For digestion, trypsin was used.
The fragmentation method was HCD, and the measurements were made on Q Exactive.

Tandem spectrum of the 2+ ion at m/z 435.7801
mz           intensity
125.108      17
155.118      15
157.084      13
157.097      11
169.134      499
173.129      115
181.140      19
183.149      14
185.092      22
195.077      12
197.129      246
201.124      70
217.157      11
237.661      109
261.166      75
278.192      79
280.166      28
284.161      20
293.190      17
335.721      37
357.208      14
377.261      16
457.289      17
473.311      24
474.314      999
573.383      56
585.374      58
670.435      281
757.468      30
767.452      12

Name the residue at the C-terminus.
Arginine, i.e. R.

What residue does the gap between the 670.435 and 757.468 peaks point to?
Gap: 87.033 | Match: serine (S) | Residue mass: 87.032

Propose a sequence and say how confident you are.
LSPVPVPR[+6.0201] (prob. 99%)

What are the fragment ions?
internal-SP-CO 157.097 | internal-PV-CO 169.134 | a2 173.129 | y1 181.140 | internal-SP 185.092 | internal-PV 197.129 | b2 201.124 | y4²⁺ 237.661 | y2-NH3 261.166 | y2 278.192 | b3-H2O 280.166 | internal-SPV 284.161 | y6²⁺ 335.721 | y3 377.261 | y4-NH3 457.289 | y4 474.314 | y5 573.383 | y6 670.435 | y7 757.468

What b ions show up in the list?
b2.

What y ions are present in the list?
y1, y2, y3, y4, y5, y6 and y7.

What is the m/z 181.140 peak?
The signal at m/z 181.140 is annotated y1: the last residue (R), charge 1+.